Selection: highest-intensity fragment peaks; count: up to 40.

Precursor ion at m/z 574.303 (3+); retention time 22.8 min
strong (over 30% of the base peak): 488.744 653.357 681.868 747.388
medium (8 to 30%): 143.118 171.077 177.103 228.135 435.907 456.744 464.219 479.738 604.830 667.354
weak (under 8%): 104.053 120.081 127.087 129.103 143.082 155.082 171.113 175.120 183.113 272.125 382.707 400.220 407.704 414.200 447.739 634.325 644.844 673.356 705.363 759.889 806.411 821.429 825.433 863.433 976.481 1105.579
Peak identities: 175.120: y1 +R | 604.830: y13++ | 653.357: y14++ +P | 681.868: y15++ +G | 747.388: y16++ +M | 825.433: y18++ +GV | 228.135: b3 +AGV | 644.844: y14-NH3++ | 673.356: y15-NH3++ | 488.744: b11-NH3++ | 127.087: internal GP-CO | 143.082: internal P[Oxidation]G-CO | 155.082: internal GP | 171.077: internal P[Oxidation]G | 104.053: imm(M)
Best match: AGVMGPP[Oxidation]GPRGATGPAGVR, very low, 20%; alternatively AGVMGPPGPRGATGP[Oxidation]AGVR, very low, 5%; alternatively anything else, moderate, 75%
The doubt is over which residue is modified.

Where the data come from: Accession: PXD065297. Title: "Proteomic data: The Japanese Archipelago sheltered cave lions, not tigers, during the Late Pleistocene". The enzyme used for digestion was trypsin. Fragmentation by HCD; spectra measured on Orbitrap Exploris 480.